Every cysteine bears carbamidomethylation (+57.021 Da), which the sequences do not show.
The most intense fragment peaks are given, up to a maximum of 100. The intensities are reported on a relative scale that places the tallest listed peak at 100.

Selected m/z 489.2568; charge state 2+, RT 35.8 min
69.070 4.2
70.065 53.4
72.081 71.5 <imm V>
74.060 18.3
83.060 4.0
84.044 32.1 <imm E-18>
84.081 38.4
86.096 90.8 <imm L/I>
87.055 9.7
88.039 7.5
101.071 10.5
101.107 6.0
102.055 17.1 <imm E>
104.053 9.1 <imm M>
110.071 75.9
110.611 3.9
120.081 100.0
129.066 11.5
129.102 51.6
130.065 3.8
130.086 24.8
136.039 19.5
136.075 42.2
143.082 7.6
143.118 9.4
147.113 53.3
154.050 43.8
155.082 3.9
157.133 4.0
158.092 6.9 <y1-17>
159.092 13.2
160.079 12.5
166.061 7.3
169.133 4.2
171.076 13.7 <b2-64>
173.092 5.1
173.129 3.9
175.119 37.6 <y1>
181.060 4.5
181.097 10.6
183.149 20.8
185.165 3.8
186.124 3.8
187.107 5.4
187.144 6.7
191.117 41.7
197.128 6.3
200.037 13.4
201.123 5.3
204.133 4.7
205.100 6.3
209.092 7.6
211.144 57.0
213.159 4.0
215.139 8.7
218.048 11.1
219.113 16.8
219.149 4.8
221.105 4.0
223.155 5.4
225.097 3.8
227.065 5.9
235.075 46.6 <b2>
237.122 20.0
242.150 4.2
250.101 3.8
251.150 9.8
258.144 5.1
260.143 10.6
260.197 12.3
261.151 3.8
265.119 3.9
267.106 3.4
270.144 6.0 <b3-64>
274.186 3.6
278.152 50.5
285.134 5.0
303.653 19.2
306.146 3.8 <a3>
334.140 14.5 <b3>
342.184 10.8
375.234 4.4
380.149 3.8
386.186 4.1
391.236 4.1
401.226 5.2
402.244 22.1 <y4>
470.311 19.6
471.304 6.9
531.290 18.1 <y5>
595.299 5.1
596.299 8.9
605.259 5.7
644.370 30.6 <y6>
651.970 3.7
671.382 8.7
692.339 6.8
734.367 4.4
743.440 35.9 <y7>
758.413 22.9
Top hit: SM[Oxidation]VLEGGIR
Assignment confidence: 0.99
Modified residues: oxidation on M2
Chemical formula: C40H72N12O14S
Explained intensity: 28%
Backbone bonds with an ion: 5 of 8
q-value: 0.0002
Protein: Mitochondrial adenyl nucleotide antiporter SLC25A23 (SLC25A23, Q9BV35)
Organism: Homo sapiens
Stretches of unproven order: S1-M2, G6-I8

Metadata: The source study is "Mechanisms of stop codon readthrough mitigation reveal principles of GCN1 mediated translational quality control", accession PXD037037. Species in the dataset: Caenorhabditis elegans and Homo sapiens. The digest was prepared with trypsin. Instrument: Q Exactive HF (fragmentation by HCD).